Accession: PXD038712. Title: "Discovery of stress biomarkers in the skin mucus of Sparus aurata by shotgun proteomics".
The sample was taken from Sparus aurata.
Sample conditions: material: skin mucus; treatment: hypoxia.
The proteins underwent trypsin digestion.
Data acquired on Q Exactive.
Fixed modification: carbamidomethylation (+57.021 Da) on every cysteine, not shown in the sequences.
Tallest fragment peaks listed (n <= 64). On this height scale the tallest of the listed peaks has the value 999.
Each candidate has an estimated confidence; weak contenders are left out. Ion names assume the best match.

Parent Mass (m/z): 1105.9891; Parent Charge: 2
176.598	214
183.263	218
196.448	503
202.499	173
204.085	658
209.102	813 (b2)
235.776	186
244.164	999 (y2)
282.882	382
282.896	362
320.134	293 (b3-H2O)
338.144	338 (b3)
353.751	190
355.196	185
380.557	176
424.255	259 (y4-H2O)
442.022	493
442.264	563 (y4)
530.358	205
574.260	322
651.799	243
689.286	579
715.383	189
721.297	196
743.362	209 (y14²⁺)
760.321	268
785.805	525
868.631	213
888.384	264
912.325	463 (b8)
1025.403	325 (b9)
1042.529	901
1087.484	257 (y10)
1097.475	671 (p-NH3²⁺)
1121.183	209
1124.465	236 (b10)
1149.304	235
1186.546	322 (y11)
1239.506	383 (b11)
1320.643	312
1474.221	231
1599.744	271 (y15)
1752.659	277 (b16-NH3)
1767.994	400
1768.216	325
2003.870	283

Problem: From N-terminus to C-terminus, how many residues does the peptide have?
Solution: Residue count: 20.

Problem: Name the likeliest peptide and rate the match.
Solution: HAENCNGEIVDEENGTPTPK - 99%

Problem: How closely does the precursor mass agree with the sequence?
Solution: The error is +4.1 ppm relative to the theoretical m/z of 1105.9846.

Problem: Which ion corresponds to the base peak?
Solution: The m/z 244.164 peak is y2, meaning the last 2 residues (PK), charge 1+.

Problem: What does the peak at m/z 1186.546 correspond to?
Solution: Ion: y11. m/z: 1186.546. Corresponds to the last 11 residues (VDEENGTPTPK), charge 1+.

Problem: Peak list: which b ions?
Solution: b2, b3, b8, b9, b10 and b11.